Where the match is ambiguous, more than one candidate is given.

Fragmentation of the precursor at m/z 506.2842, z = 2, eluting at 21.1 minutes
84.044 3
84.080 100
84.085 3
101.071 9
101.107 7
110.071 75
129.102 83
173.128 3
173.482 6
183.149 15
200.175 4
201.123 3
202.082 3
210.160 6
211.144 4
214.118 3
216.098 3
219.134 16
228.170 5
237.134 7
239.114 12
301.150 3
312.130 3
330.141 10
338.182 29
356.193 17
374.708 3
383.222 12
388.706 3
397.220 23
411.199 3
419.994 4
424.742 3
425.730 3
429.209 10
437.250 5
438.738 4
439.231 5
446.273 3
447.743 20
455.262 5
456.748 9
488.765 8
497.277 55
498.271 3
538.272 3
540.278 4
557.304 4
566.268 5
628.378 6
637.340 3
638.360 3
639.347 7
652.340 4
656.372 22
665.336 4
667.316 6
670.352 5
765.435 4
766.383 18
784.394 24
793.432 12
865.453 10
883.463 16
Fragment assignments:
- y2 +TV, 219.13
- y3 +H, 356.19
- y4 +V, 455.26
- y6 +SQ, 670.35
- y7 +N, 784.39
- y8 +V, 883.46
- b2 +KV, 228.17
- b5 +NSQ, 557.30
- b6 +V, 656.37
- b7 +H, 793.43
- b7^2, 397.22
- b8^2 +T, 447.74
- y2-H2O, 201.12
- y3-H2O, 338.18
- y4-H2O, 437.25
- y6-H2O, 652.34
- y7-H2O, 766.38
- y8-H2O, 865.45
- b2-H2O, 210.16
- b2-NH3, 211.14
- b5-NH3, 540.28
- b6-H2O, 638.36
- b6-NH3, 639.35
- b7-NH3^2, 388.71
- b8-H2O^2, 438.74
- b8-NH3^2, 439.23
- a1, 101.11
- a2, 200.18
- a6, 628.38
- a7, 765.44
- p-H2O^2, 497.28
- internal NS, 202.08
- internal VN, 214.12
- internal SQ, 216.10
- internal VH, 237.13
- internal HT, 239.11
- internal VNS, 301.15
- internal NSQ-H2O, 312.13
- internal NSQ, 330.14
- internal VNSQ, 429.21
- Imm-Q-NH3, 84.04
- Imm-K-NH3, 84.08
- Imm-Q, 101.07
- Imm-H, 110.07
Top hit: KVNSQVHTV - 99%
PTMs: none
Molecular formula: C43H74N14O14
Calculated monoisotopic mass: 1010.5509 Da
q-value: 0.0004
Precursor neutral mass: 1010.554 Da
Stretches of unproven order: S4-Q5

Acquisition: Species sampled: Homo sapiens. Conditions of this sample: run type: fraction series; strain: SK-N-MC expressing HLA-A*02:01; material: cells; health: Ewing sarcoma; treatment: interferon gamma; dose: 100 IU/mL; time: 24 h; extract: HLA class I peptides (bb7.2 immunoprecipitation); fraction: 8. No protease was added before measurement. Spectra were acquired by HCD fragmentation; the instrument was Orbitrap Fusion.